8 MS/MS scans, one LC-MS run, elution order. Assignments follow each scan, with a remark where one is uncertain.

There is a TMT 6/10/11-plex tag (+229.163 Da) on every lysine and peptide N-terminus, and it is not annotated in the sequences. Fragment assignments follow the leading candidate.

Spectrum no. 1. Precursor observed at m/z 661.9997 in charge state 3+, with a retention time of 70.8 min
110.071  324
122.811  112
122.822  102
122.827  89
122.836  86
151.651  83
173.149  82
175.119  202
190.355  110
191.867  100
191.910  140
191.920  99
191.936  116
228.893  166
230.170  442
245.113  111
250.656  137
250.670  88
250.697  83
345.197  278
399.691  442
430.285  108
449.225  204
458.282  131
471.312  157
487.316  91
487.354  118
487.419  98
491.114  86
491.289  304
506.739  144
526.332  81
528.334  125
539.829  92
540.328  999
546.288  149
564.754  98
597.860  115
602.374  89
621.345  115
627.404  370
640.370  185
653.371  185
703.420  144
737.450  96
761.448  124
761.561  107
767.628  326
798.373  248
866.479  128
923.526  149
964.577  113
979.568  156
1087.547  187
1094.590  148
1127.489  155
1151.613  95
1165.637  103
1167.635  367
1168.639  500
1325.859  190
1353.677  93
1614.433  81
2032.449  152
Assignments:
175.119	y_1
546.288	y_4
798.373	y_6
399.691	y_6^2
449.225	y_7^2
506.739	y_8^2
1127.489	y_9
471.312	b_2
528.334	b_3
627.404	b_4
1087.547	b_8
110.071	imm H
230.170	whole tag
Hits:
1. QLGVTEN[Deamidated]DVHDEIER 0.90
Share of listed intensity explained: 28%
Bonds covered: 9 of 14

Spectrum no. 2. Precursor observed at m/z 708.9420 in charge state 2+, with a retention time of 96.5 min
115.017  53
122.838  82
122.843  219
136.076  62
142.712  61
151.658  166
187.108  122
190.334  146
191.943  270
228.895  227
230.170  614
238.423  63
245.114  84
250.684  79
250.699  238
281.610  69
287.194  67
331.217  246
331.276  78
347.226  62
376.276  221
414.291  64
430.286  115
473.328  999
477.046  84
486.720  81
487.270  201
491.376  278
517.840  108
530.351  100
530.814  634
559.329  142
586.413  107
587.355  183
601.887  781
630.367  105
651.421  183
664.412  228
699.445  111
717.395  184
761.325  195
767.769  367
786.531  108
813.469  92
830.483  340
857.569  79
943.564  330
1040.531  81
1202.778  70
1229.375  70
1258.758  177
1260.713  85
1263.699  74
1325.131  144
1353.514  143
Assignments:
376.276	y_1
473.328	y_2
586.413	y_3
786.531	y_5
857.569	y_6
331.217	b_1
430.286	b_2
559.329	b_3
630.367	b_4
717.395	b_5
830.483	b_6
943.564	b_7
699.445	precursor-H2O^2
230.170	whole tag
Hits:
1. TVEASIIPK at M+1 0.90
Share of listed intensity explained: 36%
Bonds covered: 8 of 8

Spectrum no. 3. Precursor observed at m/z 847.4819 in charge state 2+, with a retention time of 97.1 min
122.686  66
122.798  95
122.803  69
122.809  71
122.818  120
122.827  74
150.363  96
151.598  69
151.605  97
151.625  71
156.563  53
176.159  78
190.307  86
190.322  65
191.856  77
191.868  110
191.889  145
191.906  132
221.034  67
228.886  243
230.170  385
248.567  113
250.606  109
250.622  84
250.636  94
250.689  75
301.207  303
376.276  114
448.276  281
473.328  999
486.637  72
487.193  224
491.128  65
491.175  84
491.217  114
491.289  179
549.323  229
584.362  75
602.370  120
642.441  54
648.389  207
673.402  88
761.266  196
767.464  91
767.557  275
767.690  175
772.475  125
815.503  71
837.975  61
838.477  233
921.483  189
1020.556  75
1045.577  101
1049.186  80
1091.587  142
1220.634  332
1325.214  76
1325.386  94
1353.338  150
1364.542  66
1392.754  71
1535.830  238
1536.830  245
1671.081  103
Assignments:
376.276	y_1
473.328	y_2
602.370	y_3
673.402	y_4
772.475	y_5
1045.577	y_8
1392.754	y_11
301.207	b_1
448.276	b_2
549.323	b_3
648.389	b_4
921.483	b_7
1020.556	b_8
1091.587	b_9
1220.634	b_10
584.362	y_3-H2O
837.975	precursor-H2O^2
838.477	precursor-NH3^2
230.170	whole tag
Hits:
1. AFTVGTDVAEPK at M+1 0.99
Share of listed intensity explained: 45%
Bonds covered: 9 of 11

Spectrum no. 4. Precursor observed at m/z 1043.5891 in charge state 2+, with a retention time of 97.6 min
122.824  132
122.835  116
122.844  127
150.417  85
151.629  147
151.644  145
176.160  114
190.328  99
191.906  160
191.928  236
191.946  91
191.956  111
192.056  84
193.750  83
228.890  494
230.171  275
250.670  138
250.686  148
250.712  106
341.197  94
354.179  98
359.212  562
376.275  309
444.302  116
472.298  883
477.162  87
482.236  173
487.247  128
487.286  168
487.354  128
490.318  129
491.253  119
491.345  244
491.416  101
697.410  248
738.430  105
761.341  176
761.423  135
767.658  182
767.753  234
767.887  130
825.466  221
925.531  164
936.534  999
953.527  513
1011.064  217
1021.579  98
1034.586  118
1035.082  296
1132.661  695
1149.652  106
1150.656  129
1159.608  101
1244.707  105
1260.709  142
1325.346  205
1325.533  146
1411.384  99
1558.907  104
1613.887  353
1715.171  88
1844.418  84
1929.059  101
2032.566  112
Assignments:
376.275	y_1
490.318	y_2
738.430	y_4
936.534	y_6
1132.661	y_8
1260.709	y_9
1613.887	y_12
359.212	b_1
472.298	b_2
697.410	b_4
825.466	b_5
953.527	b_6
1149.652	b_8
444.302	a_2
925.531	a_6
1034.586	precursor-NH3^2
354.179	int. PQQ
482.236	int. PQQQ
230.171	whole tag
1035.082	precursor-NH3^2 isotope
1150.656	b_8 isotope
Hits:
1. ELPQQQPVPTTFNK at M+1 0.99
Share of listed intensity explained: 53%
Bonds covered: 9 of 13

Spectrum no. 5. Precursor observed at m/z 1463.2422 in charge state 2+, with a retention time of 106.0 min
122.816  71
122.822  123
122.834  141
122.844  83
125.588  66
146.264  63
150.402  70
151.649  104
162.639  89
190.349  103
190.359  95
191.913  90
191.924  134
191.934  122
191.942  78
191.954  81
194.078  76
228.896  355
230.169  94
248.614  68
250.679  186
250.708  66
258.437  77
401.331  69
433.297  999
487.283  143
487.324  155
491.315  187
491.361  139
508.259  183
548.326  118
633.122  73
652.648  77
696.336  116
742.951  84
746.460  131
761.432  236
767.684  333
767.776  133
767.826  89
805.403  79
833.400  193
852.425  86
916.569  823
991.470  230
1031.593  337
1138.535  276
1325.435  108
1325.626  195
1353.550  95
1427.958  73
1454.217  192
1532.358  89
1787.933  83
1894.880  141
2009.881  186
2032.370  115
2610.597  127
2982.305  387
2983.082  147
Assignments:
433.297	y_2
548.326	y_3
746.460	y_5
916.569	y_7
1031.593	y_8
1787.933	y_16
508.259	b_2
696.336	b_4
833.400	b_5
991.470	b_7
1138.535	b_8
1894.880	b_16
2009.881	b_17
805.403	a_5
1454.217	precursor-H2O^2
230.169	whole tag
Hits:
1. YDSTHGTFPGEVSATDN[Deamidated]GIVVDGK 0.90
Share of listed intensity explained: 43%
Bonds covered: 10 of 23

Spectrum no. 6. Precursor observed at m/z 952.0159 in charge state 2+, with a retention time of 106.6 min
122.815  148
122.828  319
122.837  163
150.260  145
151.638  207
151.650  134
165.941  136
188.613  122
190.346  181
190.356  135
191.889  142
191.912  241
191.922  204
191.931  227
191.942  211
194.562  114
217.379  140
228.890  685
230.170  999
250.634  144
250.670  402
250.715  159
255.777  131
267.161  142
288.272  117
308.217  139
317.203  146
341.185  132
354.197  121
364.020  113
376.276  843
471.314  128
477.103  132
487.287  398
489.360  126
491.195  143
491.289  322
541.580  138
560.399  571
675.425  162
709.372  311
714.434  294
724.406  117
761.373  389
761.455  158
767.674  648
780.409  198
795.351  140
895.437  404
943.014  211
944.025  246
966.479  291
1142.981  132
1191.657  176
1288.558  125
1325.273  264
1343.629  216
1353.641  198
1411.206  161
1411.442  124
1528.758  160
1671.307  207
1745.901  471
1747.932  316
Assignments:
376.276	y_1
489.360	y_2
560.399	y_3
675.425	y_4
317.203	b_1
709.372	b_4
780.409	b_5
895.437	b_6
966.479	b_7
1343.629	b_10
943.014	precursor-H2O^2
230.170	whole tag
Hits:
1. SYQTADAYVN[Deamidated]AIK 0.90
Share of listed intensity explained: 29%
Bonds covered: 9 of 12

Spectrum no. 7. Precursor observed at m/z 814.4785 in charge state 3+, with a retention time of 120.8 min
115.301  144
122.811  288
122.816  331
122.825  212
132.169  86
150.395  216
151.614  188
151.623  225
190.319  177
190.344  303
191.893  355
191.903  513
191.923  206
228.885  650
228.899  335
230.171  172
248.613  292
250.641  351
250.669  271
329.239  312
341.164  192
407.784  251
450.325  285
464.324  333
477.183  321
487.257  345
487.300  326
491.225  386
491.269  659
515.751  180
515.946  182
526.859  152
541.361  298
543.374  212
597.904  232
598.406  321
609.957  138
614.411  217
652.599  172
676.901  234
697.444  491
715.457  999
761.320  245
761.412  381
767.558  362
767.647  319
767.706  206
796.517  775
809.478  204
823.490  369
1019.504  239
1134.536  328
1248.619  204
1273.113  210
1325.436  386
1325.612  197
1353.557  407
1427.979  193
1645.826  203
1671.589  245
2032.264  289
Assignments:
487.300	y_4
1019.504	y_9
1134.536	y_10
407.784	b_3^2
464.324	b_4^2
541.361	b_6^2
597.904	b_7^2
230.171	whole tag
598.406	b_7^2 isotope
Hits:
1. KLNLPGIIN[Deamidated]QTESSQLAR 0.55

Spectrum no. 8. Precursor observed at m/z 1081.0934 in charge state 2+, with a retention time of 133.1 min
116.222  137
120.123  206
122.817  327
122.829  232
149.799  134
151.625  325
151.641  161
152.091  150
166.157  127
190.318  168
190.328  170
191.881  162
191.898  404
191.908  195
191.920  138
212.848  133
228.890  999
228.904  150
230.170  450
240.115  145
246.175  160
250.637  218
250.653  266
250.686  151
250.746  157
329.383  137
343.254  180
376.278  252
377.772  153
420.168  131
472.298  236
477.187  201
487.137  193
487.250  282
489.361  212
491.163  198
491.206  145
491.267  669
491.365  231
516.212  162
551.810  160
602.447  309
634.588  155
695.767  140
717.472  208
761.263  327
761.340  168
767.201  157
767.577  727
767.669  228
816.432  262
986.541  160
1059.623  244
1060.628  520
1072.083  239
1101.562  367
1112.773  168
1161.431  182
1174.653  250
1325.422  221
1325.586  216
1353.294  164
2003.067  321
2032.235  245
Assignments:
376.278	y_1
489.361	y_2
602.447	y_3
717.472	y_4
1059.623	y_7
1174.653	y_8
343.254	b_1
472.298	b_2
816.432	b_5
986.541	b_7
1101.562	b_8
1072.083	precursor-NH3^2
230.170	whole tag
1060.628	y_7 isotope
Hits:
1. IESQEGIDNIDDILK at M+1 0.99
Share of listed intensity explained: 25%
Bonds covered: 9 of 14

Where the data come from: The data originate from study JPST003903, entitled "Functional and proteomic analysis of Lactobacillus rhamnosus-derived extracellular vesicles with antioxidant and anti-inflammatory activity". Sample source (organism): Lacticaseibacillus rhamnosus. The sample: strain: BS-Pro-8 (KCTC 15876BP); material: bacterial vesicles (extracellular vesicles and cell-derived vesicles, pooled); method: TMT 6-plex, nano-LC C18, Orbitrap Exploris 480; tmt channels: extracellular vesicles and cell-derived vesicles. For digestion, trypsin was used. Spectra were acquired by HCD fragmentation.